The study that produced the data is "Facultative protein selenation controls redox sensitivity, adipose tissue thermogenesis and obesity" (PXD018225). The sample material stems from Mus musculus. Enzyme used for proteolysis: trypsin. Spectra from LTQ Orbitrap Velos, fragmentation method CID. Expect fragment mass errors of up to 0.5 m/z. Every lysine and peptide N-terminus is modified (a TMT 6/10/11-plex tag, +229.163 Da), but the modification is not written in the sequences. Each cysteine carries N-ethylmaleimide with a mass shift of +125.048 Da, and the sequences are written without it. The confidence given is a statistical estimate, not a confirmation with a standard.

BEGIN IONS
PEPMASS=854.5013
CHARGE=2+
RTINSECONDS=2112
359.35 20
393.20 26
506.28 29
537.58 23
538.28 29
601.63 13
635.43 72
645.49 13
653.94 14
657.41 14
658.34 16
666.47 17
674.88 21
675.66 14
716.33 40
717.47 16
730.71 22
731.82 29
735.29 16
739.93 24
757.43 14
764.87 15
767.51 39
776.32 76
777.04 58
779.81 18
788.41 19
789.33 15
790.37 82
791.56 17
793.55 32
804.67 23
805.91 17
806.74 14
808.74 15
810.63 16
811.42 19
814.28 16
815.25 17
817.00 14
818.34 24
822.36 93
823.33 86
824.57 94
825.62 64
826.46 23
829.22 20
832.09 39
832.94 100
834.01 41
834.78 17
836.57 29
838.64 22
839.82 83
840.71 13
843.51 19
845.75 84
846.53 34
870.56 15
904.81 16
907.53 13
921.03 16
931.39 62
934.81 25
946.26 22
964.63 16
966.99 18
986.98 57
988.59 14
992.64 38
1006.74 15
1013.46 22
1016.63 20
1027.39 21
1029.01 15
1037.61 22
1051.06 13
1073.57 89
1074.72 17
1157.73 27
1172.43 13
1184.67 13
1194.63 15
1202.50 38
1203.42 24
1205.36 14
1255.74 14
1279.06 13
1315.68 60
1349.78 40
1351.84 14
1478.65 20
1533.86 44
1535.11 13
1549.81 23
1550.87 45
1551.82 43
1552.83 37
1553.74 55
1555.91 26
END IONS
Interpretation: YLEKPMEIAR
Assignment confidence: 98%
Modifications: only the fixed ones | Matched intensity: 24% | Backbone bonds with an ion: 6 of 9 | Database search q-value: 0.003 | Protein: Signal transducer and activator of transcription 3 (Stat3, P42227) | Location: 94-103 | Organism: Mus musculus
Ions assigned:
1073.57 → y7
845.75 → precursor-H2O 2+
635.43 → b3
1315.68 → y9
1533.86 → b9
716.33 → y6
1349.78 → b7
767.51 → b9 2+
992.64 → b4
1202.50 → y8
506.28 → b2
393.20 → b1
1203.42 → y8 iso1
359.35 → y3
1074.72 → y7 iso1
658.34 → y9 2+
964.63 → a4
717.47 → y6 iso1
1184.67 → y8-H2O